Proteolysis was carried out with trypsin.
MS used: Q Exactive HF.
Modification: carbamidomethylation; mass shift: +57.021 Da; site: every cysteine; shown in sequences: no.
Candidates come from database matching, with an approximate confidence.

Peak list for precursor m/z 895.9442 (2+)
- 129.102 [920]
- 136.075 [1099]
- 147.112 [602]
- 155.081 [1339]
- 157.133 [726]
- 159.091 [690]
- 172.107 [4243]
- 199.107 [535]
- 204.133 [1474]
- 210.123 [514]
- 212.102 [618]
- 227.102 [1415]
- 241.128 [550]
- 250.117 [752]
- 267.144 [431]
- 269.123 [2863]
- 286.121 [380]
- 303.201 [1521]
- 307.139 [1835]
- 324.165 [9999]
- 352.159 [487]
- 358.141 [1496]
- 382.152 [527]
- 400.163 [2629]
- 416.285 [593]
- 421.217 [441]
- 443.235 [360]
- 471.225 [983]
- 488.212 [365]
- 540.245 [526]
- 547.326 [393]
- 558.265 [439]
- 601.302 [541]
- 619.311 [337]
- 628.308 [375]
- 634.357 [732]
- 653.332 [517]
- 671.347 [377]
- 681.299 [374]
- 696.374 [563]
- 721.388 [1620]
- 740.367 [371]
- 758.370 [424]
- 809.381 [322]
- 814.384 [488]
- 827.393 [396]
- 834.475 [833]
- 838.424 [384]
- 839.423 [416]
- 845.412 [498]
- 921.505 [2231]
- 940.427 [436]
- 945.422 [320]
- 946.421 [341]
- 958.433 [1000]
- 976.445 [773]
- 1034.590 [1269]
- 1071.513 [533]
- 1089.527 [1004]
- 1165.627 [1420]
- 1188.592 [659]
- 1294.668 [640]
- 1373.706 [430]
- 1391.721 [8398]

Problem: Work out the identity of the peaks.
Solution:
129.102,y1-H2O
147.112,y1
155.081,internal-GP
199.107,internal-PE-CO
204.133,y2
212.102,b3
227.102,internal-PE
241.128,a4
269.123,b4
286.121,internal-PGM
303.201,y3
358.141,internal-MPE
382.152,b5-H2O
400.163,b5
416.285,y4
471.225,internal-PEML
547.326,y5
634.357,y6
721.388,y7
834.475,y8
921.505,y9
1034.590,y10
1165.627,y11
1294.668,y12
1373.706,y13-H2O
1391.721,y13

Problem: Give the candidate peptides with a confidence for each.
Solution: GGPGMPEMLSLSSMIVGK [0.99]